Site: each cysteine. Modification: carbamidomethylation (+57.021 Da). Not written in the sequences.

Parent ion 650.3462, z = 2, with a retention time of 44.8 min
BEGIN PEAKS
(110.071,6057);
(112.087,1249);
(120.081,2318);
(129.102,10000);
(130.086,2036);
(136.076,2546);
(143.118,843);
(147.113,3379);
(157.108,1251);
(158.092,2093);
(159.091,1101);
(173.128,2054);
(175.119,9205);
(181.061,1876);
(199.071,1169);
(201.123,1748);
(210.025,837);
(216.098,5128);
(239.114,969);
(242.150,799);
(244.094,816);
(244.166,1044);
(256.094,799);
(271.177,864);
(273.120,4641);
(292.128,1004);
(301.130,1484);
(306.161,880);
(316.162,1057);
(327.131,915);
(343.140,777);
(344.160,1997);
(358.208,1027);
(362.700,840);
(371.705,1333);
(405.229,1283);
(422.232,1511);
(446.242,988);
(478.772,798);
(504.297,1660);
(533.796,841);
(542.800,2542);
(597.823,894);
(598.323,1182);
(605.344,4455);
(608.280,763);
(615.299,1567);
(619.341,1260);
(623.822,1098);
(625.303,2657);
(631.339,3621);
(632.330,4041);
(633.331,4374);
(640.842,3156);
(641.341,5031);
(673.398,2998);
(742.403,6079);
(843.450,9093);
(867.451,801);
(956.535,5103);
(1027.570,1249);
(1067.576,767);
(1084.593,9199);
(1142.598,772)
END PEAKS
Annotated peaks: [(175.119, "y(1)+"), (1084.593, "y(10)+"), (843.450, "y(7)+"), (742.403, "y(6)+"), (110.071, "H immonium"), (216.098, "b(2)+"), (956.535, "y(8)+"), (641.341, "p-H2O++"), (273.120, "b(3)+"), (605.344, "y(5)+"), (542.800, "y(10)++"), (158.092, "y(1)-NH3+"), (173.128, "internal TV-CO"), (344.160, "b(4)+"), (201.123, "internal TV"), (504.297, "y(4)+"), (422.232, "y(7)++"), (371.705, "y(6)++"), (405.229, "y(3)+"), (157.108, "y(1)-H2O+"), (112.087, "R-NH3 immonium"), (1027.570, "y(9)+"), (598.323, "y(11)-NH3++"), (199.071, "b(2)-NH3+"), (316.162, "a(4)+"), (239.114, "internal TH"), (327.131, "b(4)-NH3+"), (597.823, "y(11)-H2O++"), (306.161, "y(2)+"), (533.796, "y(10)-H2O++"), (362.700, "y(6)-H2O++"), (256.094, "b(3)-NH3+"), (242.150, "internal GAL"), (478.772, "y(8)++"), (1067.576, "y(10)-NH3+")]
Best match: SQGALTHTVVMR - 99%
Molecular formula: C54H94N18O17S; Monoisotopic mass: 1298.6765 Da; Explained intensity: 61%; Neutral mass: 1298.678 Da; Specificity: one end was not made by the enzyme

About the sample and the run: The protease used was trypsin. How were the spectra acquired? On Orbitrap Exploris 480, using HCD.